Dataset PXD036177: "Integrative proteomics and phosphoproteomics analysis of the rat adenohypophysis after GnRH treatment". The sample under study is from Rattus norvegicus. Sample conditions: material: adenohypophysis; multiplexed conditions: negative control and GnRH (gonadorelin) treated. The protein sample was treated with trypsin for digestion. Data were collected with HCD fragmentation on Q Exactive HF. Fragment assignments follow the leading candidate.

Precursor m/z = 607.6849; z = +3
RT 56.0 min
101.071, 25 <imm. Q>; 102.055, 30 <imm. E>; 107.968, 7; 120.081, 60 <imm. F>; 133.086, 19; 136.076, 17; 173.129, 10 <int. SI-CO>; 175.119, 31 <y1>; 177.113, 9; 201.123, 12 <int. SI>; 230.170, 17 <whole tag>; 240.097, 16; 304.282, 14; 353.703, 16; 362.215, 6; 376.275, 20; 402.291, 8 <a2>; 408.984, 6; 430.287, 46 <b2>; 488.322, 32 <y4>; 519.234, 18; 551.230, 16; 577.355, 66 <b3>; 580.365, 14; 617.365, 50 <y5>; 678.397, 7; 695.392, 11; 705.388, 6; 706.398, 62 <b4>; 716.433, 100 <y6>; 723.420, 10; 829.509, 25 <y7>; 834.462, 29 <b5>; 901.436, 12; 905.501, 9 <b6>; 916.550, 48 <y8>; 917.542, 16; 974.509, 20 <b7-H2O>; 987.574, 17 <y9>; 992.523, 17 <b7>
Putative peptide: [TMT6plex]-SIFEQASIVESLLR
Assignment confidence: 99%
PTMs: a TMT 6/10/11-plex tag on the N-terminus
Elemental formula: C79[13C]4H138N19[15N]O25
Monoisotopic mass: 1820.0247 Da
Cleavages seen: 10 of 13
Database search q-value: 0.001
Protein: Mesoderm-specific transcript homolog protein (Mest, Q6P5P5)
Taxon: Rattus norvegicus
Observed mass: 1820.033 Da
Termini: one end was not made by the enzyme
Residues whose order the peaks leave open: S1-I2, S11-L13